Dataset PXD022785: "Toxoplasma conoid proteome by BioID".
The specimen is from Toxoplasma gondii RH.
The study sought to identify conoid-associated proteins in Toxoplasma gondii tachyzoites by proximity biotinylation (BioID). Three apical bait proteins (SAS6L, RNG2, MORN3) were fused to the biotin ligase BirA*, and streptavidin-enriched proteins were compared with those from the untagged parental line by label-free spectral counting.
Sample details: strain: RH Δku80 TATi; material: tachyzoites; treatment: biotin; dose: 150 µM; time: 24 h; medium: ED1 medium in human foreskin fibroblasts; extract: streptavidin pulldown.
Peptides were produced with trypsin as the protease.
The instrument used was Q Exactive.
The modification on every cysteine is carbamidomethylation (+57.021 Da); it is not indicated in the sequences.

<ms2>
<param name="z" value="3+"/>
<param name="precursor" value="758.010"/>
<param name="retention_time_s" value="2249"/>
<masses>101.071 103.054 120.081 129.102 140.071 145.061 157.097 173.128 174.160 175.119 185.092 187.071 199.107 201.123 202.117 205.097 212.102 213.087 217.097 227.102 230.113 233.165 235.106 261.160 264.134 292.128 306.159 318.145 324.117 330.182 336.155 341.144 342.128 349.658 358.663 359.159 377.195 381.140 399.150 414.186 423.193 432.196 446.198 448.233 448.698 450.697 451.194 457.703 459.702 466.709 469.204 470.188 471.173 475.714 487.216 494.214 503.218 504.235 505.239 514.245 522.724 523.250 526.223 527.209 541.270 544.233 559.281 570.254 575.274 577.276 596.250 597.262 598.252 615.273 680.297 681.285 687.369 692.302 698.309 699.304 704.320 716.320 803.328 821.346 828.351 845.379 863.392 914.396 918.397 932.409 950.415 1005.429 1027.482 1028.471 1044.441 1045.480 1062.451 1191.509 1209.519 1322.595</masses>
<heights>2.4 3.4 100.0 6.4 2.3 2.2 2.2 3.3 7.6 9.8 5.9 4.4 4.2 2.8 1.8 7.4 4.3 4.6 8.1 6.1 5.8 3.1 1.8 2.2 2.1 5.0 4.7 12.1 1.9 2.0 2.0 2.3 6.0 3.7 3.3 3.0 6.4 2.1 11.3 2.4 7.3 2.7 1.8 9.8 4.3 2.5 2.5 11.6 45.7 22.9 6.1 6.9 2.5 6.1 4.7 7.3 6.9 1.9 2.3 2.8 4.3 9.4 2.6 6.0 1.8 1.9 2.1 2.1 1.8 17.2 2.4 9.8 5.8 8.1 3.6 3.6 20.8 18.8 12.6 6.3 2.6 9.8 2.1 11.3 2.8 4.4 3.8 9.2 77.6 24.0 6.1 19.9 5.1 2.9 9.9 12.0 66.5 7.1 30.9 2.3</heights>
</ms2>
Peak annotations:
y1: 175.119
y2: 306.159
y3: 377.195
y4: 448.233
y5: 577.276
y6: 692.302
y7: 821.346
y8: 918.397
y8++: 459.702
y9: 1005.429
y9++: 503.218
y10: 1062.451
y11: 1209.519
y12: 1322.595
b2: 230.113
b3: 359.159
b5: 487.216
b6: 544.233
b7: 615.273
b8: 716.320
b9: 863.392
b10: 950.415
y7-H2O: 803.328
y8-H2O++: 450.697
y8-NH3++: 451.194
y9-H2O++: 494.214
y10-H2O: 1044.441
y10-H2O++: 522.724
y11-H2O: 1191.509
b2-H2O: 212.102
b2-NH3: 213.087
b3-H2O: 341.144
b3-NH3: 342.128
b4-NH3: 399.150
b5-H2O: 469.204
b5-NH3: 470.188
b6-H2O: 526.223
b6-NH3: 527.209
b7-H2O: 597.262
b7-NH3: 598.252
b8-H2O: 698.309
b9-H2O: 845.379
b10-H2O: 932.409
a1: 101.071
a2: 202.117
int(GS): 145.061
int(SP-CO): 157.097
int(SL-CO): 173.128
int(SP): 185.092
int(EG): 187.071
int(PE-CO): 199.107
int(SL): 201.123
int(FG): 205.097
int(FS-H2O): 217.097
int(PE): 227.102
int(LF-CO): 233.165
int(FS): 235.106
int(LF): 261.160
int(FGS): 292.128
int(TFS-H2O): 318.145
int(TFS): 336.155
int(PEDE): 471.173
immonium F: 120.081
Candidate peptides: {"QTEGAGATFSLFGSPEDEAAMR": "99%"}
PTMs: none; Calculated mass: 2271.0114 Da; Bonds covered: 19 of 21; Observed mass: 2271.008 Da; Order taken from the database: Q1-T2, G4-A5